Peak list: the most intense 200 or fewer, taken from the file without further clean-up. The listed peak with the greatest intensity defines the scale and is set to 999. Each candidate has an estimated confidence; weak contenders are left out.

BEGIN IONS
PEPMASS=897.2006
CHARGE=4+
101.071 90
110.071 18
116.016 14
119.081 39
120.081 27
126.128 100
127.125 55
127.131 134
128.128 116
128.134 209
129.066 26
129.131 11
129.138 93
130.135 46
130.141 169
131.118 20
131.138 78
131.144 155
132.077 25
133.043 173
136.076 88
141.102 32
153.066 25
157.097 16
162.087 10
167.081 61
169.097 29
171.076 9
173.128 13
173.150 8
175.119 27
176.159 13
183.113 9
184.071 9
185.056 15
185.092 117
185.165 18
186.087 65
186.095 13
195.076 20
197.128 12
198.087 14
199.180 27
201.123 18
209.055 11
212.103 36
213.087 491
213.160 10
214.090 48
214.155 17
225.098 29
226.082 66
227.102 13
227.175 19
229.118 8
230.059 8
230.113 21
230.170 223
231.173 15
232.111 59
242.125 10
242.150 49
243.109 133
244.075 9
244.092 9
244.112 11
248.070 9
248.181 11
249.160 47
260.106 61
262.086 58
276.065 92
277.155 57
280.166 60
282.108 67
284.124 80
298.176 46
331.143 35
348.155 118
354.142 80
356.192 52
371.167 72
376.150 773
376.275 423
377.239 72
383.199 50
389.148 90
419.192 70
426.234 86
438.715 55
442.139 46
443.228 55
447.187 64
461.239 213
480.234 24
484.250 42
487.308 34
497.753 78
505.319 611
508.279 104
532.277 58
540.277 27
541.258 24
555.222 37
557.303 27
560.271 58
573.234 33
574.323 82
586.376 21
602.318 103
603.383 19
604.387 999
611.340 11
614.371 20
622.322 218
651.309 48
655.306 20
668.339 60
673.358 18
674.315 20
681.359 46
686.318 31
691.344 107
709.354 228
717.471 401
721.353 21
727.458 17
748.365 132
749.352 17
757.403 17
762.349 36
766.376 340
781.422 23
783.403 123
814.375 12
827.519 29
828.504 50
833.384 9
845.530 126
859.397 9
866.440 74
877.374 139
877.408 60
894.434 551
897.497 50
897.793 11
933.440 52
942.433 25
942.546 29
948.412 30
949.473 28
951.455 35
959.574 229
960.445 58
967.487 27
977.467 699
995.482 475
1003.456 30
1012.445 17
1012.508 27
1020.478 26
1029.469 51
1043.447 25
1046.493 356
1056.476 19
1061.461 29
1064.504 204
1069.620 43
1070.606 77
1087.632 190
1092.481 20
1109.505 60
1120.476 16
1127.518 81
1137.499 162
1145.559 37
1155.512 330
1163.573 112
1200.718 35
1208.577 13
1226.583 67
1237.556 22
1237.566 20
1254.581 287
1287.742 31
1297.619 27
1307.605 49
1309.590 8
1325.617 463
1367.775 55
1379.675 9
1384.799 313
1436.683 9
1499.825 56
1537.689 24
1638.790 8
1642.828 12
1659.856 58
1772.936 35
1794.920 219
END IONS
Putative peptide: (+229.16)-FMNSGQTC(+57.02)VAPDYILC(+57.02)DPSIQNQIVEK(+229.16)
How sure: 0.99
Mods: a TMT 6/10/11-plex tag on the N-terminus, carbamidomethylation on C8, carbamidomethylation on C16 and a TMT 6/10/11-plex tag on K27; Theoretical neutral mass: 3584.7719 Da; Mass error: +0.4 ppm; Cleavages seen: 24 of 26; Protein: Aldehyde dehydrogenase, dimeric NADP-preferring (ALDH3A1, P30838); Measured neutral mass: 3584.773 Da
Interpreted peaks: 101.071 = imm Q; 120.081 = imm F; 126.128 = reporter; 127.125 = reporter; 127.131 = reporter; 128.128 = reporter; 128.134 = reporter; 129.131 = reporter; 129.138 = reporter; 130.135 = reporter; 130.141 = reporter; 131.138 = reporter; 131.144 = reporter; 133.043 = imm C(cam); 136.076 = imm Y; 141.102 = int AP-CO; 157.097 = int PS-CO; 167.081 = int PS-H2O; 169.097 = int AP; 173.128 = int SI-CO; 183.113 = int SI-H2O; 185.092 = int PS; 185.165 = int IV-CO; 186.087 = int GQ; 186.095 = int PS iso1; 199.180 = int IL-CO; 201.123 = int SI; 212.103 = int QT-H2O; 213.087 = int PD; 213.160 = int IV; 214.090 = int PD iso1; 214.155 = int IQ-CO; 227.175 = int IL; 229.118 = int VE; 230.113 = int QT; 230.170 = intact tag; 231.173 = intact tag iso1; 232.111 = int C(+57.02)V-CO; 242.150 = int IQ; 243.109 = int QN; 244.075 = int TC(+57.02)-H2O; 244.112 = int QN iso1; 248.070 = int C(+57.02)D-CO; 249.160 = int YI-CO; 260.106 = int C(+57.02)V; 262.086 = int TC(+57.02); 276.065 = int C(+57.02)D; 277.155 = int YI; 280.166 = int PSI-H2O; 284.124 = int APD; 298.176 = int PSI; 331.143 = int C(+57.02)VA; 356.192 = int IQN; 371.167 = int QNQ; 376.150 = int PDY; 376.275 = y1; 377.239 = b1; 389.148 = int LC(+57.02)D; 426.234 = int PSIQ; 443.228 = int SIQN; 447.187 = int APDY; 484.250 = int IQNQ; 487.308 = y2-H2O; 505.319 = y2; 508.279 = b2; 540.277 = int PSIQN; 586.376 = y3-H2O; 602.318 = int PDYIL; 604.387 = y3; 622.322 = b3; 668.339 = int PSIQNQ; 681.359 = a4; 691.344 = b4-H2O; 709.354 = b4; 717.471 = y4; 748.365 = b5-H2O; 749.352 = b5-NH3; 762.349 = int PDYILC(+57.02); 766.376 = b5; 827.519 = y5-H2O; 828.504 = y5-NH3; 845.530 = y5; 866.440 = a6; 877.408 = b6-NH3; 894.434 = b6; 942.546 = y6-NH3; 959.574 = y6; 967.487 = a7; 977.467 = b7-H2O; 995.482 = b7; 1069.620 = y7-H2O; 1070.606 = y7-NH3; 1087.632 = y7; 1127.518 = a8; 1137.499 = b8-H2O; 1155.512 = b8; 1200.718 = y8; 1226.583 = a9; 1237.556 = b9-NH3; 1254.581 = b9; 1287.742 = y9; 1297.619 = a10; 1307.605 = b10-H2O; 1325.617 = b10; 1367.775 = y10-NH3; 1384.799 = y10; 1499.825 = y11; 1537.689 = b12; 1642.828 = y12-NH3; 1659.856 = y12; 1772.936 = y13

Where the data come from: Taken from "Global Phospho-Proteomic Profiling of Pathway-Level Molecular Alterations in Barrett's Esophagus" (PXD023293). The sample was prepared from Homo sapiens. Experimental condition: material: esophageal biopsy; multiplexed: Barrett's esophagus, paired adjacent normal and non-Barrett's control biopsies. Enzyme used for proteolysis: trypsin. Data acquired on Q Exactive HF-X. Fragments with a clear isotope pattern were recalculated as singly charged ions.